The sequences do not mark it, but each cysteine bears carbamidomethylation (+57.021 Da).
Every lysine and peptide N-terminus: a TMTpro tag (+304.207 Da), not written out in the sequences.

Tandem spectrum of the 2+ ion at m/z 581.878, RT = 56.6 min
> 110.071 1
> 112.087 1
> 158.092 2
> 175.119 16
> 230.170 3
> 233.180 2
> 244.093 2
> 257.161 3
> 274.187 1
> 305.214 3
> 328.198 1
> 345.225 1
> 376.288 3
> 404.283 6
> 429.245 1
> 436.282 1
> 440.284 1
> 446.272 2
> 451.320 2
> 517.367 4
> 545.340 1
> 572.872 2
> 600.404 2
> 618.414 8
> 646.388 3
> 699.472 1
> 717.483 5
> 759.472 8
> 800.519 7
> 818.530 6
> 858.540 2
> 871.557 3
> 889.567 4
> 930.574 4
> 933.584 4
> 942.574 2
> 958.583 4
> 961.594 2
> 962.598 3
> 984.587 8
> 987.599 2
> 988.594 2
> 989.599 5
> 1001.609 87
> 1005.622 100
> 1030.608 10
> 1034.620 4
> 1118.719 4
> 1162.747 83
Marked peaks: 175.119 = y1 +R; 274.187 = y2 +V; 345.225 = y3 +A; 446.272 = y4 +T; 545.340 = y5 +V; 646.388 = y6 +T; 759.472 = y7 +L; 404.283 = b1 +V; 517.367 = b2 +L; 618.414 = b3 +T; 717.483 = b4 +V; 818.530 = b5 +T; 889.567 = b6 +A; 158.092 = y1-NH3; 257.161 = y2-NH3; 328.198 = y3-NH3; 429.245 = y4-NH3; 600.404 = b3-H2O; 699.472 = b4-H2O; 800.519 = b5-H2O; 871.557 = b6-H2O; 376.288 = a1; 572.872 = prec-H2O(2+); 1162.747 = prec; 112.087 = immonium R-NH3; 305.214 = intact tag
Candidate: VLTVTAVR (very high, 99%)
PTMs: only the fixed ones | Elemental formula: C46[13C]7H96N12[15N]2O14 | Theoretical neutral mass: 1161.7406 Da | Intensity explained: 41% | Bond coverage: 7 of 7 | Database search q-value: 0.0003 | Species: Rattus norvegicus

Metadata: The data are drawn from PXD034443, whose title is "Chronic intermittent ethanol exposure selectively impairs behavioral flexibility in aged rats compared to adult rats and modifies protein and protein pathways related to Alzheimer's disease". organism=Rattus norvegicus. Sample details: material: hippocampus; time: aged (70 weeks old at start); tmt mix: ethanol gavage and water gavage rats; fraction: 15. Protein digestion was performed with trypsin. Tandem mass spectra were obtained on Q Exactive HF.